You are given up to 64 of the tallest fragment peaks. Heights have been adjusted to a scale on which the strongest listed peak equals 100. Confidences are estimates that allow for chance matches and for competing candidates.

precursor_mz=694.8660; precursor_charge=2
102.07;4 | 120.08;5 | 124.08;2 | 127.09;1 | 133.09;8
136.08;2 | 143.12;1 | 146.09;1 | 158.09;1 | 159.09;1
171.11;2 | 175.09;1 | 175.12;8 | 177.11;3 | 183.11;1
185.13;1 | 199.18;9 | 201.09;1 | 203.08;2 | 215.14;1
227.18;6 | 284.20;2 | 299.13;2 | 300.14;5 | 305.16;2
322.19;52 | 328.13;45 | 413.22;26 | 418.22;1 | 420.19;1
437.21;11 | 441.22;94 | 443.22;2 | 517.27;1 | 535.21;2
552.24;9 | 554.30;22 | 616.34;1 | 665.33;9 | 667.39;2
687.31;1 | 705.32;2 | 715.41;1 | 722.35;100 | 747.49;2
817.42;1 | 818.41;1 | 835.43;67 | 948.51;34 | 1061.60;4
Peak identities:
y1: 175.12
y2: 322.19
y3: 437.21
y4: 552.24
y5: 665.33
y6: 722.35
y7: 835.43
y7^2+: 418.22
y8: 948.51
y9: 1061.60
b3: 328.13
b4: 441.22
b5: 554.30
b6: 667.39
y1-NH3: 158.09
y2-NH3: 305.16
y3-NH3: 420.19
y4-NH3: 535.21
y6-NH3: 705.32
y7-H2O: 817.42
a3: 300.14
a4: 413.22
internal-IG-CO: 143.12
internal-IG: 171.11
internal-AL: 185.13
internal-LL-CO: 199.18
internal-LL: 227.18
internal-LIG: 284.20
imm. F: 120.08
Putative peptide: C(pyrocam)ALLLIGIDDFR
Confidence: 70%
Also possible: none of these - 30%

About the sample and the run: Sampled organism(s): Cupriavidus necator H16. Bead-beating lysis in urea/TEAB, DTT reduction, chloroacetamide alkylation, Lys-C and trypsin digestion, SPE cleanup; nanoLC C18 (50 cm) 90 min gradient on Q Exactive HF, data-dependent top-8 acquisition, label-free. Conditions of this sample: strain: H16 (DSM 428); genome: GCA_000009285.2; material: whole cells; setting: chemostat steady state; medium: minimal medium, ammonium limitation (fructose carbon source); dilution rate: 0.20 per hour. The peptides result from digestion with trypsin. Acquisition details: instrument Q Exactive HF, fragmentation HCD.